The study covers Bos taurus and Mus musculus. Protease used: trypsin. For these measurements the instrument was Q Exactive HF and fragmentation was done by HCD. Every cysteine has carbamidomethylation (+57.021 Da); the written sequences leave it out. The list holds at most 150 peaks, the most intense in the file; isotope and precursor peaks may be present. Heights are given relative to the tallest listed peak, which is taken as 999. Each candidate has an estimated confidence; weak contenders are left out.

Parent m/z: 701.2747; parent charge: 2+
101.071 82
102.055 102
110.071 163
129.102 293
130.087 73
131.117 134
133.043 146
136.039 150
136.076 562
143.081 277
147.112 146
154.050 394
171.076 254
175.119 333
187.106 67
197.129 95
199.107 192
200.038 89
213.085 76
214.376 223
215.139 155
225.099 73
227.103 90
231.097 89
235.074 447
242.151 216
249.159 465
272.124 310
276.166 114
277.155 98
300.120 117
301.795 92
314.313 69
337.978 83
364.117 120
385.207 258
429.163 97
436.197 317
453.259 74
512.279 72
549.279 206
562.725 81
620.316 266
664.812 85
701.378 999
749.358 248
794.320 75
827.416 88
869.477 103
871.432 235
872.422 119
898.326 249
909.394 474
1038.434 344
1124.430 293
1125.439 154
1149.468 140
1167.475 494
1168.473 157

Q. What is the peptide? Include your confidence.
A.
1. SM(ox)EECEALCTR (confidence 99%)

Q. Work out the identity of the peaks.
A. 1167.475 = y_9, 909.394 = y_7, 235.074 = b_2, 1038.434 = y_8, 175.119 = y_1, 436.197 = y_3, 620.316 = y_5, 171.076 = b_2-CH4SO, 749.358 = y_6, 549.279 = y_4, 1168.473 = y_9+i, 133.043 = imm(C(cam)), 1149.468 = y_9-H2O, 364.117 = b_3, 300.120 = b_3-CH4SO, 276.166 = y_2, 102.055 = imm(E), 429.163 = b_4-CH4SO

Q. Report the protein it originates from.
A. Retinal-specific phospholipid-transporting ATPase ABCA4 (ABCA4, F1MWM0, Bos taurus), residues 2127 to 2137; number of other genes with the same peptide: 19.